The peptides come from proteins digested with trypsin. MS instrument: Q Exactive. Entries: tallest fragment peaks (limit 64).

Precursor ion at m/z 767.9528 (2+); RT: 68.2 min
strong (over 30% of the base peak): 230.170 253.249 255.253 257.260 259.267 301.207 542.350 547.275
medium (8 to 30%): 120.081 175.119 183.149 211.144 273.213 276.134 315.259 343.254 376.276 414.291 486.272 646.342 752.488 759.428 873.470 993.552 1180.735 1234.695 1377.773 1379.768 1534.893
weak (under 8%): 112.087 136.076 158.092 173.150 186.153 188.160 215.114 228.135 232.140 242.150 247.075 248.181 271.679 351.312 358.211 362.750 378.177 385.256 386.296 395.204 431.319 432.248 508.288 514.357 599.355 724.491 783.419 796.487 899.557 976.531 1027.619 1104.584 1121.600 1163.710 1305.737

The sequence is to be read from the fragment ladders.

The neutral mass of the precursor (m/z 767.9528, 2+) is 1533.891 Da.

y series | from C-terminus | start H2O + H+ (19.018):
y1 175.119: +156.101 = R
y2 232.140: +57.021 = G
y3 395.204: +163.064 = Y
y4 508.288: +113.084 = L/I
y6 783.419: +275.131 = a gap, perhaps F + Q
y8 993.552: +210.133 = a gap, perhaps L/I + P
y10 1234.695: +241.143 = a gap, perhaps L/I + Q
From the final y ion to the full peptide (MH+): 300.20 = A with the terminal +229.16

Stepping through the b ions from the N-terminus, beginning from a proton (1.007):
b1 301.207: +300.200 = A with the terminal +229.16
b2 414.291: +113.084 = L/I
b3 542.350: +128.059 = Q
b5 752.488: +210.138 = a gap, perhaps L/I + P
b6 899.557: +147.069 = F
b7 1027.619: +128.062 = Q

These singly charged ions give only part of the sequence: [+229.1629]-ALQ<210.138>FQLYGR. I and L are not distinguished.

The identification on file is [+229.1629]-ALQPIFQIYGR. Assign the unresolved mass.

PI weighs 210.137, for the gap of 210.138.
Total: 1533.887 Da calculated, 1533.891 Da from the precursor.

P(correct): 0.99
Fragment assignments: Imm-R-NH3 at 112.087, Imm-F at 120.081, Imm-Y at 136.076, y1-NH3 at 158.092, y1 at 175.119, y2-NH3 at 215.114, intact tag at 230.170, y2 at 232.140, a1 at 273.213, b1 at 301.207, int(PIF) at 358.211, y3-NH3 at 378.177, a2 at 386.296, y3 at 395.204, b2 at 414.291, int(QPIF) at 486.272, y4 at 508.288, a3 at 514.357, b3 at 542.350, int(PIFQI) at 599.355, a5 at 724.491, b5 at 752.488, y6 at 783.419, b6 at 899.557, y8-NH3 at 976.531, y8 at 993.552, b7 at 1027.619, y9-NH3 at 1104.584, y10 at 1234.695, parent at 1534.893
Looks chimeric with: [+229.1629]-AMDVLNFTPLNNK[+229.1629]PIR, charge 3, m/z 767.78; its peaks: y3 at 385.256, b2 at 432.248, b3 at 547.275, b4 at 646.342, b5 at 759.428, b6 at 873.470, y8 at 1180.735